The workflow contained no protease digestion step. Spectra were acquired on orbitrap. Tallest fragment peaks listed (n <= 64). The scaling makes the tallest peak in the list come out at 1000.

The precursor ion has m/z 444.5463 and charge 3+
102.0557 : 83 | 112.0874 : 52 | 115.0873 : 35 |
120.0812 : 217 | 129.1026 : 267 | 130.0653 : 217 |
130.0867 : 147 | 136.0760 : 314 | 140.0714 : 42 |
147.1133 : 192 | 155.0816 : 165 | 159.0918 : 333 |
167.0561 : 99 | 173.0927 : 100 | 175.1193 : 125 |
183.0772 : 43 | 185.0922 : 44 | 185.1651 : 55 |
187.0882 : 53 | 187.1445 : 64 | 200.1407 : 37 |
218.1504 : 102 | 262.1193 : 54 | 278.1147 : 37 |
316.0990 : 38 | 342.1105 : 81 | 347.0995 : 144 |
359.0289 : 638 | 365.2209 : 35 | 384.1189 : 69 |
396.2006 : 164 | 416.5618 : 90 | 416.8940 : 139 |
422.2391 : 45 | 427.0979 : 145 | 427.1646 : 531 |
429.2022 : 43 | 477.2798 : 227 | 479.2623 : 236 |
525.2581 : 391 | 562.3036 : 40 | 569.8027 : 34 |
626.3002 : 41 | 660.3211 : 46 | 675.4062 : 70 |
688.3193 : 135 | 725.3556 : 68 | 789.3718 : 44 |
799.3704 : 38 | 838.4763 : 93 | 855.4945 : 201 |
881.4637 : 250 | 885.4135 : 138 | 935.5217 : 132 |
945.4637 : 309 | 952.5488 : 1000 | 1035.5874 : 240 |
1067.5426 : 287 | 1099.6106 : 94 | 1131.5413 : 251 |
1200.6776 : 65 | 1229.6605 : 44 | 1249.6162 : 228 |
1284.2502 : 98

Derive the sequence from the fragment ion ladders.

The precursor appears at m/z 444.5463 with charge 3+; its neutral mass is 1330.617 Da.

y series read C-terminus first; origin at water plus a proton (19.018):
y1 147.1133: +128.0955 = K
y2 218.1504: +71.0371 = A
y3 365.2209: +147.0705 = F
y4 422.2391: +57.0182 = G
y5 479.2623: +57.0232 = G
y6 626.3002: +147.0379 = M(+15.99)
y7 789.3718: +163.0716 = Y
y8 945.4637: +156.0919 = R
y9 1131.5413: +186.0776 = W
What is left from the last y ion to MH+: 200.08 = possibly A + E (order not shown)

Reading, N- to C-terminus: [200.08 Da]WRYM(+15.99)GGFAK (unresolved stretches are given as masses).

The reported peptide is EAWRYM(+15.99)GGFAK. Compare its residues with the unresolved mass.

EA weighs 200.080, for the gap of 200.08.
The whole peptide comes to 1330.613 Da, against 1330.617 measured.

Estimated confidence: confident
Peak assignments: 147.1133 = y1 | 218.1504 = y2 | 365.2209 = y3 | 422.2391 = y4 | 479.2623 = y5 | 626.3002 = y6 | 789.3718 = y7 | 945.4637 = y8 | 1131.5413 = y9 | 129.1026 = y1-H2O | 130.0867 = y1-NH3 | 200.1407 = y2-H2O | 562.3036 = y6-CH4SO | 881.4637 = y8-CH4SO | 1067.5426 = y9-CH4SO | 183.0772 = b2-H2O | 525.2581 = b4-H2O | 688.3193 = b5-H2O | 102.0557 = a1 | 173.0927 = a2 | 262.1193 = internal GGF | 112.0874 = immonium R-NH3 | 120.0812 = immonium F | 136.0760 = immonium Y | 159.0918 = immonium W